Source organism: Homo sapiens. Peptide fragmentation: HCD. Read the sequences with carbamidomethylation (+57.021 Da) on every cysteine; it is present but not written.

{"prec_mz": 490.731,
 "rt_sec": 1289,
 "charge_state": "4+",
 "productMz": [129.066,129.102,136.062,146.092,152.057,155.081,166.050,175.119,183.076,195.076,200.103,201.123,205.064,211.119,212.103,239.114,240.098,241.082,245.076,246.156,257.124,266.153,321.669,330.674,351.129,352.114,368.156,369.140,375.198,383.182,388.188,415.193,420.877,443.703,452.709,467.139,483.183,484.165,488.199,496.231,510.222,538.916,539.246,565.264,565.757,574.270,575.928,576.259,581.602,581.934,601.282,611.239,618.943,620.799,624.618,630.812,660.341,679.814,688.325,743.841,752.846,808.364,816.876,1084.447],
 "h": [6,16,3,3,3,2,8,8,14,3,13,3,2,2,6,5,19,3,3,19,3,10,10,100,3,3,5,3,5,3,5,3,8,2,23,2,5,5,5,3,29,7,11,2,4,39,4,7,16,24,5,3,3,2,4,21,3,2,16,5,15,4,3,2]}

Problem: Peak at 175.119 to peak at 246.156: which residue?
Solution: Here the gap is 71.037, a match for alanine (A) with its residue mass of 71.037.

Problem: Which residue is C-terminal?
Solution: Arginine [R].

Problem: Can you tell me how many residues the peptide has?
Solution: It contains 16 residues.

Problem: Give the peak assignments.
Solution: y1 at 175.119; b2-NH3 at 183.076; b2 at 200.103; int(ED) at 245.076; y2 at 246.156; int(QQ) at 257.124; y4 2+ at 266.153; y5-H2O 2+ at 321.669; y5 2+ at 330.674; y3 at 375.198; y9 3+ at 383.182; y6 2+ at 388.188; int(ERE) at 415.193; y10 3+ at 420.877; y7-H2O 2+ at 443.703; y7 2+ at 452.709; int(KDED) at 488.199; y8 2+ at 510.222; y9-H2O 2+ at 565.264; y9-NH3 2+ at 565.757; y9 2+ at 574.270; y10 2+ at 630.812; y5 at 660.341; y11-NH3 2+ at 679.814; y11 2+ at 688.325; y12-H2O 2+ at 743.841; y12 2+ at 752.846; y13-NH3 2+ at 808.364; y13 2+ at 816.876

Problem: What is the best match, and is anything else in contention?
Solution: AQQQEDIKDEDEREAR (99%)

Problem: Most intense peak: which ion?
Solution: The m/z 330.674 peak is y5 2+, meaning the last 5 residues (EREAR), charge 2+.

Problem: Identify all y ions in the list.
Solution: y1, y2, y3, y4, y5, y6, y7, y8, y9, y10, y11, y12 and y13.